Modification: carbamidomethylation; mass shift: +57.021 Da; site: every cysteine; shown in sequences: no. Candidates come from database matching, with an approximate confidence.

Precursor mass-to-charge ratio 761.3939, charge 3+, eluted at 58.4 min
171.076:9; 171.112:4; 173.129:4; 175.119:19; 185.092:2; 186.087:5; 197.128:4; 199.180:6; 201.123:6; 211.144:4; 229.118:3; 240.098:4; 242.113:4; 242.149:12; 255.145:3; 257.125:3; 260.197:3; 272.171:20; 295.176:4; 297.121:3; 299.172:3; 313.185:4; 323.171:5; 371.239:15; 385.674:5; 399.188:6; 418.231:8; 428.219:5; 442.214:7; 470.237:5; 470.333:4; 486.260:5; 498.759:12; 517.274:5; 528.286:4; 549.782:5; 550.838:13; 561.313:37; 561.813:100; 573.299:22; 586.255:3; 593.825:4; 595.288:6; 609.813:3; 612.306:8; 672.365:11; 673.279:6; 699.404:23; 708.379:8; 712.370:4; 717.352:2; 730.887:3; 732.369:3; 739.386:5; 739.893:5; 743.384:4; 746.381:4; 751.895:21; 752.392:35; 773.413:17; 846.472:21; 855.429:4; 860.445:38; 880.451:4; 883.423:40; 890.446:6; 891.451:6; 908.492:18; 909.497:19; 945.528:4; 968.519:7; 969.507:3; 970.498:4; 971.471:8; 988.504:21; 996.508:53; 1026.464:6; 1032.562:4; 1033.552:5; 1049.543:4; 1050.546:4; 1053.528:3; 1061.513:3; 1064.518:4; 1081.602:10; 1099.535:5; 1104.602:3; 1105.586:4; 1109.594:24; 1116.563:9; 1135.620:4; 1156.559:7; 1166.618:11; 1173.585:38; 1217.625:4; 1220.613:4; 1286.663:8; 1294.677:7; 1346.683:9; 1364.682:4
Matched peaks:
| m/z | ion |
|---|---|
| 171.112 | internal-IG |
| 173.129 | internal-TV-28 |
| 175.119 | y1 |
| 185.092 | internal-SP |
| 186.087 | internal-GQ |
| 197.128 | internal-VP |
| 201.123 | internal-TV |
| 211.144 | internal-PL |
| 255.145 | y2-17 |
| 257.125 | internal-QQ |
| 272.171 | y2 |
| 299.172 | internal-IGQ |
| 371.239 | y3 |
| 385.674 | b7(2+) |
| 399.188 | internal-SDVP |
| 442.214 | b8(2+) |
| 486.260 | y4 |
| 498.759 | b9(2+) |
| 549.782 | y10-18(2+) |
| 573.299 | y5 |
| 586.255 | b5 |
| 672.365 | y6 |
| 746.381 | b14-18(2+) |
| 773.413 | y7 |
| 855.429 | a8 |
| 860.445 | y8 |
| 883.423 | b8 |
| 890.446 | b17-17(2+) |
| 968.519 | a9 |
| 970.498 | y9-18 |
| 971.471 | y9-17 |
| 988.504 | y9 |
| 996.508 | b9 |
| 1081.602 | a10 |
| 1099.535 | y10-17 |
| 1109.594 | b10 |
| 1116.563 | y10 |
| 1156.559 | y11-17 |
| 1166.618 | b11 |
| 1173.585 | y11 |
| 1286.663 | y12 |
| 1294.677 | b12 |
Proposed sequence: NGREESPLLIGQQSTVSDVPR
Conf.: near certain, 99%
Lower-ranked matches: nothing close
PTMs: none; Chemical formula: C95H160N30O35; Monoisotopic mass: 2281.1662 Da; Error: -2.8 ppm; Intensity explained: 49%; Cleavages seen: 15 of 20; Organism: Homo sapiens; Measured neutral mass: 2281.160 Da

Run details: Species sampled: Homo sapiens. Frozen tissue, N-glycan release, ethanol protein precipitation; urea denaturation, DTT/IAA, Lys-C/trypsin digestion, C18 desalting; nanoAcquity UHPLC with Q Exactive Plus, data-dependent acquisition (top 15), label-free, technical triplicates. Fragmentation mode: HCD.